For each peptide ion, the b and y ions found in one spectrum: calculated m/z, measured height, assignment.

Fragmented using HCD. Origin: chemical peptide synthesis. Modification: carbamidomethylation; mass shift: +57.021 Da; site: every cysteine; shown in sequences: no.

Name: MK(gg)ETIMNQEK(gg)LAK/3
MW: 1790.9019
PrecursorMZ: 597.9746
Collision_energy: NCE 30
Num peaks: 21
147.113 390 y(1)
218.150 250 y(2)
331.234 180 y(3)
374.186 160 b(2)
415.740 60 y(6)(2+)
472.762 90 y(7)(2+)
481.725 50 b(7)(2+)
503.228 170 b(3)
538.282 90 y(8)(2+)
545.755 70 b(8)(2+)
573.372 400 y(4)
604.276 340 b(4)
702.414 509 y(5)
709.869 60 y(11)(2+)
717.360 999 b(5)
830.473 280 y(6)
830.938 70 y(12)(2+)
848.400 390 b(6)
944.516 559 y(7)
962.443 80 b(7)
1075.556 160 y(8)

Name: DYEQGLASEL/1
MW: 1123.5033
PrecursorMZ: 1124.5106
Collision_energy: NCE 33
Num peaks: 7
279.098 549 b(2)
348.177 130 y(3)
408.140 579 b(3)
536.199 190 b(4)
593.220 999 b(5)
706.304 380 b(6)
777.341 190 b(7)

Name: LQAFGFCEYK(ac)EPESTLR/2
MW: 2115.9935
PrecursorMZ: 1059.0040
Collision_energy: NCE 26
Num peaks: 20
242.150 360 b(2)
313.187 440 b(3)
476.283 70 y(4)
517.277 50 b(5)
664.345 80 b(6)
702.378 999 y(6)
727.335 60 y(11)(2+)
831.421 559 y(7)
902.914 80 y(14)(2+)
938.433 110 y(15)(2+)
1001.526 310 y(8)
1002.462 80 y(16)(2+)
1164.589 360 y(9)
1293.632 210 y(10)
1415.630 70 b(11)
1453.663 460 y(11)
1600.731 90 y(12)
1657.753 400 y(13)
1804.821 100 y(14)
1875.858 90 y(15)

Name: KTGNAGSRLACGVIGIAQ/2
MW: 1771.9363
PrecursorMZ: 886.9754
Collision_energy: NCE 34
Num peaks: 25
147.076 899 y(1)
218.114 839 y(2)
230.150 80 b(2)
331.198 40 y(3)
388.219 40 y(4)
401.214 50 b(4)
472.251 50 b(5)
558.783 100 b(11)(2+)
587.293 430 b(12)(2+)
636.828 779 b(13)(2+)
651.353 100 y(13)(2+)
693.370 370 b(14)(2+)
721.880 999 b(15)(2+)
772.406 70 b(8)
778.422 280 b(16)(2+)
813.941 150 b(17)(2+)
956.527 90 b(10)
1116.558 60 b(11)
1173.579 120 b(12)
1244.678 380 y(12)
1272.648 200 b(13)
1301.699 90 y(13)
1372.737 50 y(14)
1385.732 90 b(14)
1442.753 150 b(15)